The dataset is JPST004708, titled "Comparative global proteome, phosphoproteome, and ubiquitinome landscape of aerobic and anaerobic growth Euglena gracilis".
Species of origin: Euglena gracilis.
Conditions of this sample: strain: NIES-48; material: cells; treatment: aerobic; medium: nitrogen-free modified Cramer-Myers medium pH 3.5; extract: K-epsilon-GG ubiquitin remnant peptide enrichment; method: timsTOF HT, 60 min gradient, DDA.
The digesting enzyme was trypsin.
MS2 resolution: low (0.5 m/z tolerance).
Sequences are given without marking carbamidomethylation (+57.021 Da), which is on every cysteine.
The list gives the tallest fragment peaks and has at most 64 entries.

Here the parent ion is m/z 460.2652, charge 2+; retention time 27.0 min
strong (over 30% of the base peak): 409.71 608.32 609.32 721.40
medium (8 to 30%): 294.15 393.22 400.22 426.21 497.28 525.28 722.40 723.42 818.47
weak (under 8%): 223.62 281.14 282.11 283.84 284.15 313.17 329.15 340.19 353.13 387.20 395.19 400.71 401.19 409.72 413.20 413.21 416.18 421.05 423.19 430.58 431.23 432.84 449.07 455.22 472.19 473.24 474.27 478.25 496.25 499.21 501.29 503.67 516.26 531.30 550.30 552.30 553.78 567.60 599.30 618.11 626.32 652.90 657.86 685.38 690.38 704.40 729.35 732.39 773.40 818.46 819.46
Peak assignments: 284.15 (a3); 294.15 (y2 or b3-18); 393.22 (y3); 395.19 (b4-18); 409.71 (y7^2); 413.20 (b4); 608.32 (y5); 609.32 (y5+i); 626.32 (b6); 704.40 (y6-17); 721.40 (y6); 722.40 (y6+i); 773.40 (b7); 818.47 (y7); 819.46 (y7+i)
Ranked matches:
#1 TPITNVFK	99%
Modified residues: none | Elemental formula: C43H70N10O12 | Error: -1.8 ppm | Explained intensity: 58% | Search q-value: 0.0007 | Source protein: Photosystem I P700 chlorophyll a apoprotein A2 (psaB, P19431) | Residues: 685-692 | Order taken from the database: none